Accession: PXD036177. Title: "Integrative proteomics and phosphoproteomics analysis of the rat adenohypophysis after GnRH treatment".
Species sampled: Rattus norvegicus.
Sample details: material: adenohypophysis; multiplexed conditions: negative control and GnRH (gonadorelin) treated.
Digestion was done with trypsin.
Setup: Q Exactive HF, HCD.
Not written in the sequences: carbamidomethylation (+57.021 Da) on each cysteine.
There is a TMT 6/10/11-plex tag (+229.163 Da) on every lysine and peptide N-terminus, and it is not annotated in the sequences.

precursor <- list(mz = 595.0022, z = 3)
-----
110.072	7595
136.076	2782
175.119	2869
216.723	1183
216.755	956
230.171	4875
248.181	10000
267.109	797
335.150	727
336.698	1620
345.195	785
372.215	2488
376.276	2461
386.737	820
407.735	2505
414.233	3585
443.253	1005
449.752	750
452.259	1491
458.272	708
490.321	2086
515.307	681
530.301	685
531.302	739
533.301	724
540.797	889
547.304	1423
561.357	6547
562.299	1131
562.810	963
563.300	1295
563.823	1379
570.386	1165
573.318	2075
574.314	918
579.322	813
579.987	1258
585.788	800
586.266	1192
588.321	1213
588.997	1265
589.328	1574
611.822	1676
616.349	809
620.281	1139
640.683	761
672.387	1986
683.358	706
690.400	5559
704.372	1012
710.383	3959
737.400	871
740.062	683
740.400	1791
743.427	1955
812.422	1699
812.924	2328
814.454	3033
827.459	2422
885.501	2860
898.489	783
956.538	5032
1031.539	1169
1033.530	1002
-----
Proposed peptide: SQQVAAAAHEANK
Certainty: firm
Other contenders: none close
Modifications: only the fixed ones | Calculated mass: 1781.9790 Da | Species: Rattus norvegicus | Observed mass: 1781.985 Da | Order not fixed by the main ion series: S1-Q3
Fragment matches: 110.072 immonium H | 230.171 intact tag | 267.109 internal HE | 336.698 y4-H2O++ | 376.276 y1 | 414.233 y5++ | 449.752 y6++ | 490.321 y2 | 547.304 b9++ | 561.357 y3 | 573.318 b3 | 588.997 precursor-H2O+++ | 589.328 precursor-NH3+++ | 611.822 b10++ | 672.387 b4 | 690.400 y4 | 743.427 b5 | 827.459 y5 | 885.501 b7 | 898.489 y6 | 956.538 b8